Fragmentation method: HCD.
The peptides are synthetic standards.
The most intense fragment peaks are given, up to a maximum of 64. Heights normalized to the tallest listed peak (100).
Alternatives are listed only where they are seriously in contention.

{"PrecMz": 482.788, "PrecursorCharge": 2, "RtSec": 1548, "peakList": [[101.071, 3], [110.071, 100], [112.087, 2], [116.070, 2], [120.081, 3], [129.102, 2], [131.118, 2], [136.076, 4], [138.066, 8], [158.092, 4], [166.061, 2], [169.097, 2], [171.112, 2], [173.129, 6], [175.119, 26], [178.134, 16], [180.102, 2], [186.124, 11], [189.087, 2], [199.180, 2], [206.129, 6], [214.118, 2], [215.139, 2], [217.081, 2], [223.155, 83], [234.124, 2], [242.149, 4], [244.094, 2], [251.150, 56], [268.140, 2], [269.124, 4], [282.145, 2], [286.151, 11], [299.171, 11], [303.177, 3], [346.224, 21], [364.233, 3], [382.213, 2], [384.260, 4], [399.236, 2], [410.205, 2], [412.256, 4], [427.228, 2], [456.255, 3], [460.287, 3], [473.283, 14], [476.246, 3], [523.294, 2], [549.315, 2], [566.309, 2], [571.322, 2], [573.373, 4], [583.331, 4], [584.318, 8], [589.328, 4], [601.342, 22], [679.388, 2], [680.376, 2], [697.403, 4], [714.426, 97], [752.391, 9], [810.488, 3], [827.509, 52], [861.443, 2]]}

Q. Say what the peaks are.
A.
175.119 y1 +R
303.177 y2 +Q
473.283 y4 +GL
601.342 y5 +Q
714.426 y6 +L
827.509 y7 +L
251.150 b2 +HL
364.233 b3 +L
549.315 b5 +QG
158.092 y1-NH3
286.151 y2-NH3
399.236 y3-NH3
456.255 y4-NH3
584.318 y5-NH3
697.403 y6-NH3
810.488 y7-NH3
346.224 b3-H2O
223.155 a2
171.112 GL internal
242.149 LQ internal
299.171 LQG internal
412.256 LLQG internal
427.228 QGLQ internal
101.071 Imm-Q
110.071 Imm-H
112.087 Imm-R-NH3

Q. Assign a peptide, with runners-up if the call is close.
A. HLLQGLQR, probability 99%

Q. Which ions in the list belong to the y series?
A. y1, y2, y4, y5, y6 and y7.